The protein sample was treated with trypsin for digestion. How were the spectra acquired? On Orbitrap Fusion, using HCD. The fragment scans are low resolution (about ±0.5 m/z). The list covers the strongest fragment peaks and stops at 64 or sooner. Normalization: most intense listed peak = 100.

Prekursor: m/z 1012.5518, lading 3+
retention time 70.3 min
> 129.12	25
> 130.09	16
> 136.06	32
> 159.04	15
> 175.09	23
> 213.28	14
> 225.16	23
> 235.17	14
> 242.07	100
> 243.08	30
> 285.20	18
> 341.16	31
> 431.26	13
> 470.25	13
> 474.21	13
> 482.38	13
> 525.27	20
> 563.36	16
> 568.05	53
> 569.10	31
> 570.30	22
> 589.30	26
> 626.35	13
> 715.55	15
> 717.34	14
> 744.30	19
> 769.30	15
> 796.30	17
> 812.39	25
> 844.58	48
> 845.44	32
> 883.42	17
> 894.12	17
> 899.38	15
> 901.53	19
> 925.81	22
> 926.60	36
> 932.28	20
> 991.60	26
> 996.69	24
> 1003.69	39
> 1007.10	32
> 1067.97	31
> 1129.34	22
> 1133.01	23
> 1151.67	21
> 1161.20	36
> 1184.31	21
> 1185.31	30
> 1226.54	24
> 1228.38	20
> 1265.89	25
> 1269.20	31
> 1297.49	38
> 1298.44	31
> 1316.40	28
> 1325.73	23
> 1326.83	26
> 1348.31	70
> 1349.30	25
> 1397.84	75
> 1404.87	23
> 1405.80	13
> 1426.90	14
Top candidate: no confident match
Neutral mass: 3034.634 Da